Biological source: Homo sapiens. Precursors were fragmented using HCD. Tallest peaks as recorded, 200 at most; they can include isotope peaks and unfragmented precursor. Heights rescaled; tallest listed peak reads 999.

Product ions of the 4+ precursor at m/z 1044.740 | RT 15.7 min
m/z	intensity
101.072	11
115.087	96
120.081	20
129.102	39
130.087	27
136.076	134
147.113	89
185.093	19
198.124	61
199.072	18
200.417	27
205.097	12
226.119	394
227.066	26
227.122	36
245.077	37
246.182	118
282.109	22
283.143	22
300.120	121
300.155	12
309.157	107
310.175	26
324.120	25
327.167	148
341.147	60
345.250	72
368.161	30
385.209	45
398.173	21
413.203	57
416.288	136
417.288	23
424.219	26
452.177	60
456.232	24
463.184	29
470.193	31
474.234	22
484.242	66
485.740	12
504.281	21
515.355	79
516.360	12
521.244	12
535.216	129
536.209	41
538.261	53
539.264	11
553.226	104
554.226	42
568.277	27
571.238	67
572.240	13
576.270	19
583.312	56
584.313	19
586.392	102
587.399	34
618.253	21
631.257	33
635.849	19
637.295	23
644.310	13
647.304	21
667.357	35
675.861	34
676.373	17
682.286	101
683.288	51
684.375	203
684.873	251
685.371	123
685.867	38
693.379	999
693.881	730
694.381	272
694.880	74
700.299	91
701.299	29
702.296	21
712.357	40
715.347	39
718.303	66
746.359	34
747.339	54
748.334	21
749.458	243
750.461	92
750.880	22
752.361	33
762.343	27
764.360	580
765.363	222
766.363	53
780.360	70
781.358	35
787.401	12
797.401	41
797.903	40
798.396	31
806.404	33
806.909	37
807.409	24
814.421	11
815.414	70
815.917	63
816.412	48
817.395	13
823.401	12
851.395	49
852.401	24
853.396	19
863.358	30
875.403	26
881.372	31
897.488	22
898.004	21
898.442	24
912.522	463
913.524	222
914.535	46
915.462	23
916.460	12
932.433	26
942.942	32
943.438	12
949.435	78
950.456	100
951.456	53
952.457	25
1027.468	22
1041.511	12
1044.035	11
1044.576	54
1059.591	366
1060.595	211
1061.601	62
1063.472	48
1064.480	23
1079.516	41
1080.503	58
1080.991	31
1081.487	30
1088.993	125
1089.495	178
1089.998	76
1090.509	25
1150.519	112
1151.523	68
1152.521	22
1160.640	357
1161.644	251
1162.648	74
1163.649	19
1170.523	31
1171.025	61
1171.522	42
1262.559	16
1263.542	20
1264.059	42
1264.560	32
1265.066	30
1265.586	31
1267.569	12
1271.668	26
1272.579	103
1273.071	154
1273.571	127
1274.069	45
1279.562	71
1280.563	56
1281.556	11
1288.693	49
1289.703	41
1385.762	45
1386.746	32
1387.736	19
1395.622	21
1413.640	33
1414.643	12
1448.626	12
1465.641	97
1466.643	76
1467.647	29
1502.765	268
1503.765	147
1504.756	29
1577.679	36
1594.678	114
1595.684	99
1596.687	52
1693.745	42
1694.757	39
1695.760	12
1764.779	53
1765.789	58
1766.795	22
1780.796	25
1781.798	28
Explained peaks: 147.113: y1 +K, 310.175: y2 +Y, 424.219: y3 +N, 538.261: y4 +N, 764.360: y6 +PE, 949.435: y8 +GQ, 1063.472: y9 +N, 1150.519: y10 +S, 1279.562: y11 +E, 1465.641: y12 +W, 1594.678: y13 +E, 1693.745: y14 +V, 1764.779: y15 +A, 1088.993: y19^2+, 1170.523: y20^2+ +Y, 1272.579: y22^2+ +GF, 129.102: y1-H2O, 130.087: y1-NH3, 521.244: y4-NH3, 746.359: y6-H2O, 747.339: y6-NH3, 875.403: y7-NH3, 1448.626: y12-NH3, 1263.542: y22-H2O^2+, 1264.059: y22-NH3^2+, 282.109: internal-PSD-H2O, 300.120: internal-PSD, 300.155: internal-DIA, 341.147: internal-PEN, 368.161: internal-GFY, 413.203: internal-PSDI, 463.184: internal-YPSD, 484.242: internal-PSDIA, 583.312: internal-PSDIAV, 618.253: internal-PENNY, 101.072: immonium Q, 120.081: immonium F, 136.076: immonium Y, 539.264: y4 isotope, 584.313: internal-PSDIAV isotope, 765.363: y6 isotope, 766.363: y6 2nd isotope, 1064.480: y9 isotope, 1089.495: y19^2+ isotope, 1089.998: y19^2+ 2nd isotope, 1151.523: y10 isotope, 1152.521: y10 2nd isotope, 1171.025: y20^2+ isotope, 1171.522: y20^2+ 2nd isotope, 1264.560: y22-NH3^2+ isotope, 1265.066: y22-NH3^2+ 2nd isotope, 1273.071: y22^2+ isotope, 1273.571: y22^2+ 2nd isotope, 1274.069: y22^2+ 3rd isotope, 1280.563: y11 isotope, 1281.556: y11 2nd isotope, 1466.643: y12 isotope, 1467.647: y12 2nd isotope, 1595.684: y13 isotope, 1596.687: y13 2nd isotope, 1694.757: y14 isotope, 1695.760: y14 2nd isotope, 1765.789: y15 isotope, 1766.795: y15 2nd isotope
Best match: EMTKNQVSLTC(+57.02)LVKGFYPSDIAVEWESNGQPENNYK
ID confidence: 90%
Lower-ranked matches: nothing close
Modified residues: carbamidomethylation on C11
Elemental formula: C183H279N47O61S2
Taxon: Homo sapiens
Measured neutral mass: 4174.931 Da